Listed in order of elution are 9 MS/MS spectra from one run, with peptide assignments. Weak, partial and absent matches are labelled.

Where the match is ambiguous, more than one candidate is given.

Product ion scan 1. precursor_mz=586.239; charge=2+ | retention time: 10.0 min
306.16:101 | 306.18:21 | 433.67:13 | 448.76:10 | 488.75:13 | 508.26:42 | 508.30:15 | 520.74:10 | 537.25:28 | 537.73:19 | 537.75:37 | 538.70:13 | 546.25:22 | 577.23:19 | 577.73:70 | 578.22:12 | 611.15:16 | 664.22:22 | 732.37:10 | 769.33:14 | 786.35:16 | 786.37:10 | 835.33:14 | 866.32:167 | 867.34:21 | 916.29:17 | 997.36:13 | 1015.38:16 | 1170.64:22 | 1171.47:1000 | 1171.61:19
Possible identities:
1) RVHDY[Phospho]DMR (99%)
Assigned peaks:
306.16,y2
664.22,y4
916.29,y6
1015.38,y7
508.26,b4
866.32,b6
433.67,b6(2+)
997.36,b7
537.25,parent-H3PO4(2+)
577.23,parent-H2O(2+)
577.73,parent-NH3(2+)
1171.47,parent
611.15,internal HDY[Phospho]D
537.75,parent-H3PO4(2+) iso1

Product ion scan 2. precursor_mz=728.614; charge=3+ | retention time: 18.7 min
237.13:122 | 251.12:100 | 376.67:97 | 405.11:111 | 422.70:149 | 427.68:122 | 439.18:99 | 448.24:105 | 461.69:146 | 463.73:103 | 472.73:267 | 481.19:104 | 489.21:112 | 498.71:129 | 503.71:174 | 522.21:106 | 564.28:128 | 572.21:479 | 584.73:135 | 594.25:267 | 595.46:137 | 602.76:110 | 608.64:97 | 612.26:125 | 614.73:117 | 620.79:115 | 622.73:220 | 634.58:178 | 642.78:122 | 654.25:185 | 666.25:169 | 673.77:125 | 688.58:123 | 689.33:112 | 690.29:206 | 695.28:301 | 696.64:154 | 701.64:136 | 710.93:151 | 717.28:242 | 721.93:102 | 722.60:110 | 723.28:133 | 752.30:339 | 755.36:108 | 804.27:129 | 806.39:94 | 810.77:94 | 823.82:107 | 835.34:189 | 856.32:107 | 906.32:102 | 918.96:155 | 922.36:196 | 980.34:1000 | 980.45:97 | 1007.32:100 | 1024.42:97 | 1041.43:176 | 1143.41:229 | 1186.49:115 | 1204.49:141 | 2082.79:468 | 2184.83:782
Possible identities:
1) TT[Phospho]RTPDTSTYC[Carbamidomethyl]Y[Phospho]ETAEK (45%)
2) T[Phospho]TRTPDTSTYC[Carbamidomethyl]Y[Phospho]ETAEK (25%)
3) TTRT[Phospho]PDTSTYC[Carbamidomethyl]Y[Phospho]ETAEK (25%)
Assigned peaks (first sequence):
448.24,y4
980.34,y7
1143.41,y8
572.21,y8(2+)
622.73,y9(2+)
666.25,y10(2+)
2082.79,y16
439.18,b3
752.30,b6
1041.43,b9
1204.49,b10
602.76,b10(2+)
804.27,b12(2+)
522.21,b4-H2O
755.36,b7-H3PO4
835.34,b7-H2O
922.36,b8-H2O
461.69,b8-H2O(2+)
1024.42,b9-NH3
1186.49,b10-H2O
594.25,b10-NH3(2+)
673.77,b11-H2O(2+)
722.60,parent-H2O(3+)

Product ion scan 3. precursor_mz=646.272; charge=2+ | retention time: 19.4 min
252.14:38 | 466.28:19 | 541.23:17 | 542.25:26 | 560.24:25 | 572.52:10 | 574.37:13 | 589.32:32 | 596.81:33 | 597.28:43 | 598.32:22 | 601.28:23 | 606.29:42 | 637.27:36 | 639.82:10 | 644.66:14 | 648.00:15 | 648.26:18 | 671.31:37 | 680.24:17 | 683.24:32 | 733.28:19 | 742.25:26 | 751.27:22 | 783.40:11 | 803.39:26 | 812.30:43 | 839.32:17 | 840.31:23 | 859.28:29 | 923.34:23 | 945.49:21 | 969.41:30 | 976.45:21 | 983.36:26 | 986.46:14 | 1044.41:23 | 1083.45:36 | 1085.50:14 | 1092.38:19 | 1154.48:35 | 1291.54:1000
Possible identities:
1) HADY[Phospho]IASYGSK (85%)
2) HADYIASY[Phospho]GSK (5%)
Assigned peaks (first sequence):
1083.45,y9
1154.48,y10
680.24,b5
751.27,b6
733.28,b6-H2O
983.36,b8-H2O
597.28,parent-H3PO4(2+)
637.27,parent-H2O(2+)
1291.54,parent

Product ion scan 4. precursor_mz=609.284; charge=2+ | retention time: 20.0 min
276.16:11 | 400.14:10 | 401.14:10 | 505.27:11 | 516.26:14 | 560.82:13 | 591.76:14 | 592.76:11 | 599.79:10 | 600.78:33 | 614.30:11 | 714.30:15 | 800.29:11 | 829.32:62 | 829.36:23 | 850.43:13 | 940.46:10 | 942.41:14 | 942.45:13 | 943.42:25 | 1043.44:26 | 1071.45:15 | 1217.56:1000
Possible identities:
1) Y[Phospho]RSLNDLEK (90%)
Assigned peaks:
276.16,y2
400.14,b2
714.30,b5
829.32,b6
942.41,b7
1071.45,b8
1217.56,parent

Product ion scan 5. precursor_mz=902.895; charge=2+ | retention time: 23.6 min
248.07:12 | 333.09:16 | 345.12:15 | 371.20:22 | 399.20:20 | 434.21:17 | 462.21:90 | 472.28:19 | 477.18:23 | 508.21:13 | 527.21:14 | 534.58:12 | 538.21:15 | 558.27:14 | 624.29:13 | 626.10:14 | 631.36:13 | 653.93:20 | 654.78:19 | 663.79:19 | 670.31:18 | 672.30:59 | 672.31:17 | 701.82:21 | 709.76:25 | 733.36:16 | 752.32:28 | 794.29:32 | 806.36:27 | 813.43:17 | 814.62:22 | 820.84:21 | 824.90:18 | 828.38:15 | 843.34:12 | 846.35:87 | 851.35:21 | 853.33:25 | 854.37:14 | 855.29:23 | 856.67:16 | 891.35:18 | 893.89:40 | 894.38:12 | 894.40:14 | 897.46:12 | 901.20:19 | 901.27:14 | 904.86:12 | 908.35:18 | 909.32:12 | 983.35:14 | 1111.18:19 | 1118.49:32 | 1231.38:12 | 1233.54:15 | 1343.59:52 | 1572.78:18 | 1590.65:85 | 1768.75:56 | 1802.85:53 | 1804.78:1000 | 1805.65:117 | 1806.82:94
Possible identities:
1) LTSC[Carbamidomethyl]PQPLNETSY[Phospho]SK (90%)
2) LTSC[Carbamidomethyl]PQPLNETSYS[Phospho]K (5%)
Assigned peaks (first sequence):
477.18,y3
794.29,y6
908.35,y7
1118.49,y9
1343.59,y11
672.30,y11(2+)
752.32,y12(2+)
1590.65,y13
846.35,y14(2+)
462.21,b4
897.46,b8
663.79,y11-NH3(2+)
434.21,a4
893.89,parent-H2O(2+)
894.38,parent-NH3(2+)

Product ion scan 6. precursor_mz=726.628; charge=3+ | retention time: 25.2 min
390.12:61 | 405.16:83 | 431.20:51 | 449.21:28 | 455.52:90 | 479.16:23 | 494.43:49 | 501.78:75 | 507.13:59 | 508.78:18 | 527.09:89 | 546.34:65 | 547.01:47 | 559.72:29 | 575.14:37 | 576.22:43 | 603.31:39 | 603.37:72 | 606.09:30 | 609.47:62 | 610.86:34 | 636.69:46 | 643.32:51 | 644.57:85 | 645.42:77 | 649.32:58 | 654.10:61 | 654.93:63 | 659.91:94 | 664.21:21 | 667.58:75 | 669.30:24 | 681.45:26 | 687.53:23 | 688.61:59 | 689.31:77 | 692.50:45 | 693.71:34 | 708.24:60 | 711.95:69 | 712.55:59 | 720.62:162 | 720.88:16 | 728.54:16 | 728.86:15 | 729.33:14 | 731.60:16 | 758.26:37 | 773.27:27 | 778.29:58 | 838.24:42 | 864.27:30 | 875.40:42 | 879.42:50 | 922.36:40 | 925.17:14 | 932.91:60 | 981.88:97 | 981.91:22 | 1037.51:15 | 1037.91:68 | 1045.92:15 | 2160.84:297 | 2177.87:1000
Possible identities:
1) SQSGTLDGESAAWSAS[Phospho]GEDSR (25%)
2) SQSGTLDGESAAWS[Phospho]ASGEDSR (15%)
3) SQSGTLDGESAAWSASGEDS[Phospho]R (15%)
Assigned peaks (first sequence):
981.88,y19(2+)
1045.92,y20(2+)
689.31,b7
932.91,y19-H3PO4(2+)
720.62,parent-H2O(3+)
2177.87,parent

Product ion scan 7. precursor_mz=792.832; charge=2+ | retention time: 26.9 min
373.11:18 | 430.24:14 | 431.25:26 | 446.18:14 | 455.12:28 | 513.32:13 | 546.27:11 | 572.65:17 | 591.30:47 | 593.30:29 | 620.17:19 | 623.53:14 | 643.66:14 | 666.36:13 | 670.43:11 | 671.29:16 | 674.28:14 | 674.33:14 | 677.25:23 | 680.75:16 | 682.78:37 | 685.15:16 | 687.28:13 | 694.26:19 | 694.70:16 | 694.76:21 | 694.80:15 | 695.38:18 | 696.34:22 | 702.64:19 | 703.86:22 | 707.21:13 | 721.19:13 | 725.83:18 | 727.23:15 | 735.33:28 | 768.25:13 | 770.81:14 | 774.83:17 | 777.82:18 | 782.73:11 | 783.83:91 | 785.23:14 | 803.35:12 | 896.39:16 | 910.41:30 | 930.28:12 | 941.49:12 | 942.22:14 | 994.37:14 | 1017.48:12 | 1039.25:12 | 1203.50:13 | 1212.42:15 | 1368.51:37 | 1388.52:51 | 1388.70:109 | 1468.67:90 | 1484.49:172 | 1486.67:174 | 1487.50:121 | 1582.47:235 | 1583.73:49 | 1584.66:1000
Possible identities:
1) KPFS[Phospho]VSST[Phospho]PTMSR (35%)
2) KPFSVS[Phospho]ST[Phospho]PTMSR (20%)
3) KPFSVSS[Phospho]T[Phospho]PTMSR (15%)
4) KPFS[Phospho]VSS[Phospho]TPTMSR (10%)
Assigned peaks (first sequence):
591.30,y5
1212.42,y10
994.37,b8
674.33,y6-H3PO4
896.39,b8-H3PO4
783.83,parent-H2O(2+)
1584.66,parent

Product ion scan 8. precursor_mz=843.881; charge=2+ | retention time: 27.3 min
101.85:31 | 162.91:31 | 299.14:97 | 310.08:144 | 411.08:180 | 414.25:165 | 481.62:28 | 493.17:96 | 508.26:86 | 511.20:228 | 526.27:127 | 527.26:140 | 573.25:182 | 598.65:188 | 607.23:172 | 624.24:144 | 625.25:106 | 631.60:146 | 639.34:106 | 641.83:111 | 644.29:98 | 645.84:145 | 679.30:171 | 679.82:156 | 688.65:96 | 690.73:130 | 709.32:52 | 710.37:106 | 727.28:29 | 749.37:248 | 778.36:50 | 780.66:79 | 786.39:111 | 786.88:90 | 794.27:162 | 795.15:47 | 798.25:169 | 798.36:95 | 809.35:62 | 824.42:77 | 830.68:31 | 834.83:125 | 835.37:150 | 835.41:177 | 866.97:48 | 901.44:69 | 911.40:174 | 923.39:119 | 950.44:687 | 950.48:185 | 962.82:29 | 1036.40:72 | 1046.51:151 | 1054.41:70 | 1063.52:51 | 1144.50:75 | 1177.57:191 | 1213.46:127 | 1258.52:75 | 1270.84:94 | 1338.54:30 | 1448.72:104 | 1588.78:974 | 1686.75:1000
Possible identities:
1) AAS[Phospho]SLNLSNGETESVK (60%)
2) AASS[Phospho]LNLSNGETESVK (30%)
Assigned peaks (first sequence):
749.37,y7
950.44,y9
1063.52,y10
1177.57,y11
645.84,y12(2+)
310.08,b3
624.24,b6
1046.51,y10-NH3
299.14,b4-H3PO4
526.27,b6-H3PO4
639.34,b7-H3PO4
835.37,parent-NH3(2+)
1686.75,parent

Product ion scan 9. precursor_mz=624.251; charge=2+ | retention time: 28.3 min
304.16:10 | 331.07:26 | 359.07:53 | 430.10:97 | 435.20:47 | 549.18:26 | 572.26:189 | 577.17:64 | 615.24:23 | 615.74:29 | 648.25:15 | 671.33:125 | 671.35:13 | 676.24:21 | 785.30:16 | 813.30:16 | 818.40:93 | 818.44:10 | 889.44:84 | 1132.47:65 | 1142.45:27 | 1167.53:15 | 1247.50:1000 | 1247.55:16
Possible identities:
1) DY[Phospho]AFVHMER (99%)
Assigned peaks:
304.16,y2
435.20,y3
572.26,y4
671.33,y5
818.40,y6
889.44,y7
1132.47,y8
359.07,b2
430.10,b3
577.17,b4
676.24,b5
813.30,b6
331.07,a2
549.18,a4
648.25,a5
785.30,a6
615.24,parent-H2O(2+)
615.74,parent-NH3(2+)
1247.50,parent

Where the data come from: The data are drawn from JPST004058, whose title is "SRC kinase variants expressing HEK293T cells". Sample source (organism): Homo sapiens. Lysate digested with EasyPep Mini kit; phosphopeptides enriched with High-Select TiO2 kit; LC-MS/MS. Conditions of this sample: strain: HEK293T; material: cell lysate; extract: TiO2 phosphopeptide enrichment. Enzyme used for proteolysis: trypsin.